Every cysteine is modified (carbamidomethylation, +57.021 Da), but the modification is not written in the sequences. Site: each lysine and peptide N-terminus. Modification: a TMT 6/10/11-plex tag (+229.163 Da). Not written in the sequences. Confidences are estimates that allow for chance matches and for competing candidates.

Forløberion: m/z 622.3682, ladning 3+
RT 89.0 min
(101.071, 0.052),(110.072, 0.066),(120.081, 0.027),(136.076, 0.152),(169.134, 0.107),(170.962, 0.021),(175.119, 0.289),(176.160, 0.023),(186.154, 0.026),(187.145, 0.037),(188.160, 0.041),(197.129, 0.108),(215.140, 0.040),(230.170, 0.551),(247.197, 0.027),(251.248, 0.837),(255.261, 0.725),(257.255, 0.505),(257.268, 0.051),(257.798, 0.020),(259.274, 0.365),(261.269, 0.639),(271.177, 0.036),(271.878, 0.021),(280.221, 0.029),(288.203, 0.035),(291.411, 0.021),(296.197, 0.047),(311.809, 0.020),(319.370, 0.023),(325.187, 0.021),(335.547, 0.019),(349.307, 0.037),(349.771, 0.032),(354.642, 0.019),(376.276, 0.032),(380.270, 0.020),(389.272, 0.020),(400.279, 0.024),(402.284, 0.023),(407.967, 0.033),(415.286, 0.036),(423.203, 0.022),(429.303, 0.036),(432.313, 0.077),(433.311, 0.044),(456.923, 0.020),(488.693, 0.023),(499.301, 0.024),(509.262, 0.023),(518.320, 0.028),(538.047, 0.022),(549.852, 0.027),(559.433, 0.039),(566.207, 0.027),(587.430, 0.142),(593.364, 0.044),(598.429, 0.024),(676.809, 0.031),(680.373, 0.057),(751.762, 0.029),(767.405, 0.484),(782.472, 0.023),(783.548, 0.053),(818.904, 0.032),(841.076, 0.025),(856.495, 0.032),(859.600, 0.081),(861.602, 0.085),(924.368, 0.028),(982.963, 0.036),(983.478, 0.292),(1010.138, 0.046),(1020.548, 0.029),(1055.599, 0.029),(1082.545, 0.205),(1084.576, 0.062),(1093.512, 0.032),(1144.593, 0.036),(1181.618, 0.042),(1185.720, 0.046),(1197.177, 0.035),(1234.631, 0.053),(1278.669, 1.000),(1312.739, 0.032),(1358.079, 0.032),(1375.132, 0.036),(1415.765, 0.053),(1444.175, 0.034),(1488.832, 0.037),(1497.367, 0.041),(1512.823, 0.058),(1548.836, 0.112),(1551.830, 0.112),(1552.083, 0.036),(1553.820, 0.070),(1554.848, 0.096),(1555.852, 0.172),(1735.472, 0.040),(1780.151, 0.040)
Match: KPVVTDSYQTLR (99%)
Formula: C78[13C]8H143N19[15N]2O24
Calculated mass: 1864.0824 Da
Mass error: +0.2 ppm
Backbone bonds with an ion: 8 of 11
Protein match: Uncharacterized protein (MGAL_10B050456, A0A8B6FAB5)
Taxon: Mytilus galloprovincialis
Precursor neutral mass: 1864.083 Da
Order taken from the database: T5-D6, Y8-T10
What each peak is: 101.071 immonium Q; 136.076 immonium Y; 175.119 y1; 230.170 intact tag; 271.177 y2-NH3; 288.203 y2; 296.197 int(PVV); 499.301 y4-H2O; 549.852 b6²⁺; 559.433 a1; 587.430 b1; 593.364 b7²⁺; 680.373 y5; 767.405 y6; 783.548 b3; 983.478 y8; 1082.545 y9; 1181.618 y10; 1185.720 b7; 1278.669 y11

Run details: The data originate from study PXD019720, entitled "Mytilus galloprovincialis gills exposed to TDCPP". The biological material was derived from Mytilus galloprovincialis. Peptides were produced with trypsin as the protease. MS instrument: LTQ Orbitrap Elite.